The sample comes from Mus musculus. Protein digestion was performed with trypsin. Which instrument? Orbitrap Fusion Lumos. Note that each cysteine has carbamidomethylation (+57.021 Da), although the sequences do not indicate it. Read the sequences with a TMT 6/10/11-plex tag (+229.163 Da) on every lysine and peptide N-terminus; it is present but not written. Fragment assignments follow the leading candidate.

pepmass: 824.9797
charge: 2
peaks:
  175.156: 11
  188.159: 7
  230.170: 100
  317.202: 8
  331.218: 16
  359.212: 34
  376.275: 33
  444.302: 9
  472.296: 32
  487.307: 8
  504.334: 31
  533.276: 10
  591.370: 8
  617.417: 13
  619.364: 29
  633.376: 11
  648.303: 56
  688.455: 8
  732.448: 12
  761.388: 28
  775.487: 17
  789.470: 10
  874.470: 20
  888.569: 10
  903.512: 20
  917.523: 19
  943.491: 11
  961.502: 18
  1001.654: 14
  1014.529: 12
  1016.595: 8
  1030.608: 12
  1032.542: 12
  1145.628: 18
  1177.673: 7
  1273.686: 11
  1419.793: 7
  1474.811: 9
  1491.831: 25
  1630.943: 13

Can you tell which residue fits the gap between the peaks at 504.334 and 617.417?
Subtraction gives 113.083, which matches the residue mass of leucine or isoleucine (L/I) (113.084).

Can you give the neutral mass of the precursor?
1647.945 Da; that is (m/z − 1.00728) times 2.

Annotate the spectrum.
376.275 is y1, 504.334 is y2, 617.417 is y3, 688.455 is y4, 775.487 is y5, 888.569 is y6, 1001.654 is y7, 317.202 is b1, 533.276 is b3, 648.303 is b4, 761.388 is b5, 874.470 is b6, 961.502 is b7, 1032.542 is b8, 1145.628 is b9, 1273.686 is b10, 487.307 is y2-NH3, 943.491 is b7-H2O, 1014.529 is b8-H2O, 230.170 is intact tag

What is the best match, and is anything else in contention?
SSEDLLSALQK (prob. 0.99)